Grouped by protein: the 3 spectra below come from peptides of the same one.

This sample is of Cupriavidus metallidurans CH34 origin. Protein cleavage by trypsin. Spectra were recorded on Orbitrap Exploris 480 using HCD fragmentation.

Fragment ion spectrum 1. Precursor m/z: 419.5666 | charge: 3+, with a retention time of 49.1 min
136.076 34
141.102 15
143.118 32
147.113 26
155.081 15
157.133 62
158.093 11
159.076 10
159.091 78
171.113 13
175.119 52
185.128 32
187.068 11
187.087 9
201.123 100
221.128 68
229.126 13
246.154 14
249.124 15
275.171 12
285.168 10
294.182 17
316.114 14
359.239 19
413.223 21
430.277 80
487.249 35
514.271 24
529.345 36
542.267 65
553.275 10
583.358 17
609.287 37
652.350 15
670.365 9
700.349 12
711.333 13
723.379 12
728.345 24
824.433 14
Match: RQQEWVALAR
Chance of being right: 0.99
Competing matches: none
Peak assignments: 430.28 y(4) | 159.09 Imm-W | 542.27 b(4) | 175.12 y(1) | 529.35 y(5) | 728.35 b(5) | 514.27 a(4) | 413.22 b(3) | 359.24 y(3) | 246.15 y(2) | 229.13 y(2)-NH3 | 700.35 a(5) | 158.09 y(1)-NH3 | 285.17 b(2)

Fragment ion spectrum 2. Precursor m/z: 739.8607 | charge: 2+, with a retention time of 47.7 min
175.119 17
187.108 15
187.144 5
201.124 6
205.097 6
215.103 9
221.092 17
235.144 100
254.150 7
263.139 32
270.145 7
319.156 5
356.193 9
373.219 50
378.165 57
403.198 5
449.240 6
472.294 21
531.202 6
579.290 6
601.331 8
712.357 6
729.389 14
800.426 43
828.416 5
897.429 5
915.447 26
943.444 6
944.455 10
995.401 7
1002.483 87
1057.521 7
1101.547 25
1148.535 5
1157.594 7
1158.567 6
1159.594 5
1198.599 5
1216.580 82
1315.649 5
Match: YVDVSDAQEVPTR
Chance of being right: 0.99
Competing matches: none
Peak assignments: 235.14 a(2) | 1002.48 y(9) | 1216.58 y(11) | 378.17 b(3) | 373.22 y(3) | 800.43 y(7) | 263.14 b(2) | 915.45 y(8) | 1101.55 y(10) | 175.12 y(1) | 187.11 internal-VS | 729.39 y(6) | 356.19 y(3)-NH3 | 215.10 internal-VD | 601.33 y(5) | 712.36 y(6)-NH3 | 1315.65 y(12)

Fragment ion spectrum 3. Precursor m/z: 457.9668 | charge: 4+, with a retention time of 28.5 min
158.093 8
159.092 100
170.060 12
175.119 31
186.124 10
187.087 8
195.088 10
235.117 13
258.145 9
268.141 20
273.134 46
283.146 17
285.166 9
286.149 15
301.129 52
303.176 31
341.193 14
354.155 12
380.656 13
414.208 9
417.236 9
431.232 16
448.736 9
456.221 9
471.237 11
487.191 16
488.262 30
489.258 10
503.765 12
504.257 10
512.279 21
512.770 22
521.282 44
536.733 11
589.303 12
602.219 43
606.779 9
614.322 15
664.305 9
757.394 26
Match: HYADDWQRPATGQQR
Chance of being right: 0.99
Competing matches: none
Peak assignments: 159.09 Imm-W | 301.13 b(2) | 273.13 a(2) | 521.28 y(9)^2 | 602.22 b(5) | 175.12 y(1) | 303.18 y(2) | 488.26 y(4) | 757.39 y(7) | 512.77 y(9)-NH3^2 | 512.28 y(9)-H2O^2 | 431.23 y(3) | 487.19 b(4) | 614.32 y(10)^2 | 286.15 y(2)-NH3 | 354.16 b(3)-H2O | 589.30 y(5) | 536.73 b(8)^2 | 471.24 y(4)-NH3 | 448.74 y(8)-NH3^2 | 414.21 y(3)-NH3 | 285.17 y(2)-H2O | 158.09 y(1)-NH3

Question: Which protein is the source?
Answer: Lipoprotein (Rmet_0185, Q1LS05).

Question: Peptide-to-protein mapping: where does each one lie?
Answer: YVDVSDAQEVPTR (110-122), RQQEWVALAR (268-277), HYADDWQRPATGQQR (295-309).

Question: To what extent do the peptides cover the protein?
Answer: Sequence coverage is 11% (38 of 359 residues).